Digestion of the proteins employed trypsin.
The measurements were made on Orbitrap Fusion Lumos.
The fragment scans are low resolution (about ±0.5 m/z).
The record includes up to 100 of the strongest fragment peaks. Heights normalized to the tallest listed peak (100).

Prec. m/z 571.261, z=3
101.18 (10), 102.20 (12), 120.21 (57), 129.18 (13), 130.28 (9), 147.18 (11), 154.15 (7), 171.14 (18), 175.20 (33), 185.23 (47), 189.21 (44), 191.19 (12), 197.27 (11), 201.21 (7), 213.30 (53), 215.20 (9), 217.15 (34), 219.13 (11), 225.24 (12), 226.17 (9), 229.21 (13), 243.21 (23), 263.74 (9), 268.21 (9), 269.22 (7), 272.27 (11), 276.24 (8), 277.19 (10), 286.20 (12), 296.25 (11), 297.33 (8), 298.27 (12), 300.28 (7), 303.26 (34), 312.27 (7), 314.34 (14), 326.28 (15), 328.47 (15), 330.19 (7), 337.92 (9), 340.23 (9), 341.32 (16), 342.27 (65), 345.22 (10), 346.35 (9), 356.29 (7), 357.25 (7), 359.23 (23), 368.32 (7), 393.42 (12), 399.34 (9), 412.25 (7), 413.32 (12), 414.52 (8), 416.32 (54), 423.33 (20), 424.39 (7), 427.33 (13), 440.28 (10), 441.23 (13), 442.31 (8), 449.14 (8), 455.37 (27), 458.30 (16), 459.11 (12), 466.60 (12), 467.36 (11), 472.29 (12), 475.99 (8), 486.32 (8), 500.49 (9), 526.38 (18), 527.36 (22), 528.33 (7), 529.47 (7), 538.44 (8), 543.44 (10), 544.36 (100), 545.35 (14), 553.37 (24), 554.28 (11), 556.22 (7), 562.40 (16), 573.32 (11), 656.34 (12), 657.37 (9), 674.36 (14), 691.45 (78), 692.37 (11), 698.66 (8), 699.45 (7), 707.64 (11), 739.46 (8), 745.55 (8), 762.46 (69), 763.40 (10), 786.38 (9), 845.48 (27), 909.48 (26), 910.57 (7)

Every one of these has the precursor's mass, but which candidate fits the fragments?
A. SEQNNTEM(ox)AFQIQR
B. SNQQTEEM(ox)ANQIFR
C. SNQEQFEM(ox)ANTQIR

The answer is A, SEQNNTEM(ox)AFQIQR. b and y ions matched to peaks: 15 for A, 4 for B and 5 for C.

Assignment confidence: 99%
Peak labels: 120.21: F immonium, 175.20: y1+, 189.21: a2+, 217.15: b2+, 286.20: y2-NH3+, 303.26: y2+, 345.22: b3+, 399.34: y3-NH3+, 416.32: y3+, 441.23: b4-H2O+, 455.37: y7++, 526.38: y4-H2O+, 527.36: y4-NH3+, 528.33: y4-NH3+ M+1, 544.36: y4+, 545.35: y4+ M+1, 556.22: b5-NH3+, 573.32: b5+, 656.34: b6-H2O+, 674.36: b6+, 691.45: y5+, 692.37: y5+ M+1, 762.46: y6+, 763.40: y6+ M+1, 909.48: y7+, 910.57: y7+ M+1